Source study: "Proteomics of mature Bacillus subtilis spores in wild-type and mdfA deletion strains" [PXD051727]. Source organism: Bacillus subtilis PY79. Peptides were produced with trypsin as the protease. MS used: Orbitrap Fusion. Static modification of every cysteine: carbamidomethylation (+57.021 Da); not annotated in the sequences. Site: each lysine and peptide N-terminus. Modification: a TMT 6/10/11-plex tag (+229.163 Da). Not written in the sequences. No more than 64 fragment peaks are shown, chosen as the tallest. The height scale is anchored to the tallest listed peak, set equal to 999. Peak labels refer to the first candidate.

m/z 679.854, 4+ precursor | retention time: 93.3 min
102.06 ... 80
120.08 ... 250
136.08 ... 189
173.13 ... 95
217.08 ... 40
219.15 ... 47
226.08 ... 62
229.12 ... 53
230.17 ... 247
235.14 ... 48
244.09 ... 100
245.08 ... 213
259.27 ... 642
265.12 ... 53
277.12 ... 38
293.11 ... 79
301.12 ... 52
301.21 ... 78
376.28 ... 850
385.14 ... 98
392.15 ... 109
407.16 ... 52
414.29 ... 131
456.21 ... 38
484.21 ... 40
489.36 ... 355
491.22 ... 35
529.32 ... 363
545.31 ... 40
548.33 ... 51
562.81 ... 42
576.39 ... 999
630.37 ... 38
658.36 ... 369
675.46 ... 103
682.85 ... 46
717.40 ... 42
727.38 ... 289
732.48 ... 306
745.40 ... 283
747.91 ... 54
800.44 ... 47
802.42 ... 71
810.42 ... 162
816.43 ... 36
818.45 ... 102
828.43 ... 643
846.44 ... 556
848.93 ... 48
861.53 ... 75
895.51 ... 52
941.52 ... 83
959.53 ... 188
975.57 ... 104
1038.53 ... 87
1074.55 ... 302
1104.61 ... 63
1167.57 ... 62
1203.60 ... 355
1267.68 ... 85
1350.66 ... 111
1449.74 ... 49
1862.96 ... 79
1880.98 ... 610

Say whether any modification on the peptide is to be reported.
None.

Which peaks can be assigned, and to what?
102.06 immonium E | 120.08 immonium F | 136.08 immonium Y | 217.08 internal ES | 226.08 internal EN-H2O | 229.12 internal ID | 230.17 whole tag | 244.09 internal EN | 245.08 internal DE | 265.12 internal YE-CO | 277.12 internal EF | 293.11 internal YE | 301.12 internal NEG | 301.21 b1 | 376.28 y1 | 392.15 internal DEF | 407.16 internal YEN | 414.29 b2 | 489.36 y2 | 491.22 internal DEFV | 529.32 b3 | 576.39 y3 | 630.37 a4 | 658.36 b4 | 675.46 y4 | 717.40 a5 | 727.38 b5-H2O | 732.48 y5 | 745.40 b5 | 818.45 a6 | 828.43 b6-H2O | 846.44 b6 | 861.53 y6 | 941.52 b7-H2O | 959.53 b7 | 975.57 y7 | 1074.55 b8 | 1104.61 y8 | 1203.60 b9 | 1267.68 y9 | 1350.66 b10 | 1449.74 b11

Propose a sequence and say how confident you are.
AIDESTIDEFVYENEGVSLK
Certainty: very high, 99%

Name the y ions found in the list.
y1, y2, y3, y4, y5, y6, y7, y8 and y9.

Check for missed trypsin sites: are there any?
No.

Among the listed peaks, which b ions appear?
b1, b2, b3, b4, b5, b6, b7, b8, b9, b10 and b11.

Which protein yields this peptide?
Biotin carboxyl carrier protein of acetyl-CoA carboxylase (accB, P49786), residues 13 to 32.